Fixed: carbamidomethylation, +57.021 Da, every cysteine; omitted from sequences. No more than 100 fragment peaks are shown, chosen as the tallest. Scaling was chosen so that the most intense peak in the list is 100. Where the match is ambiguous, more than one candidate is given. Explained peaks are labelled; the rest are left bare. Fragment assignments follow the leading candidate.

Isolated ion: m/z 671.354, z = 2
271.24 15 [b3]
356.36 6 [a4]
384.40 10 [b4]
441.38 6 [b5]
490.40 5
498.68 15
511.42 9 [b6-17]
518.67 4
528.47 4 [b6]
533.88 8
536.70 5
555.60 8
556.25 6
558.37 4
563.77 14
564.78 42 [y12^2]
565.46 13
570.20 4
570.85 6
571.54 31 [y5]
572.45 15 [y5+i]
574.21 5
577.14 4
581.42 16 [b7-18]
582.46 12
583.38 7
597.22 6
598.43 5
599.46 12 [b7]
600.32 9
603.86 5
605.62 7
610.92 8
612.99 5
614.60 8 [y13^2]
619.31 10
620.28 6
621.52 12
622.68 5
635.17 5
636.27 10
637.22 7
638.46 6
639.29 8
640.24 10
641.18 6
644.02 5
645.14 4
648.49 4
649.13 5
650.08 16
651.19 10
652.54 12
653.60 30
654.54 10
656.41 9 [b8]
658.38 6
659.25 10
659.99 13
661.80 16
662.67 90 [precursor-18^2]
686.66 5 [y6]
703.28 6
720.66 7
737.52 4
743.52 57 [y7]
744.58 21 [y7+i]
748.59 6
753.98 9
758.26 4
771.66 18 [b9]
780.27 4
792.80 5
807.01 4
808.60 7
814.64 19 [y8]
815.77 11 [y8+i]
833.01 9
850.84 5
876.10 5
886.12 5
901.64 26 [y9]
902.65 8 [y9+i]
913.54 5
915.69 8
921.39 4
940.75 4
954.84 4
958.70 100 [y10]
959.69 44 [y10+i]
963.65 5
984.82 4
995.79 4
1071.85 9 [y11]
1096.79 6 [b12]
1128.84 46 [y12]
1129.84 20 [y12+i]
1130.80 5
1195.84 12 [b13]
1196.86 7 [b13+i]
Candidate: NVGLGSAGDPDLVK, 99%
Mods: none | Chemical formula: C57H96N16O21 | Calculated mass: 1340.6936 Da | Bonds covered: 11 of 13 | Measured neutral mass: 1340.693 Da | Specificity: one end was not made by the enzyme

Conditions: The biological material was derived from Selaginella moellendorffii. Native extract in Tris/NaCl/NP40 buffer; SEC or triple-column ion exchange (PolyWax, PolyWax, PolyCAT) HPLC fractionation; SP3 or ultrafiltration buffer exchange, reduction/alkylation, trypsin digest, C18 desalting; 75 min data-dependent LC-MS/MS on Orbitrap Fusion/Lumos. Peptides were produced with trypsin as the protease. Run on Orbitrap Fusion Lumos. Fragments were measured at unit resolution, so match them within 0.5 m/z.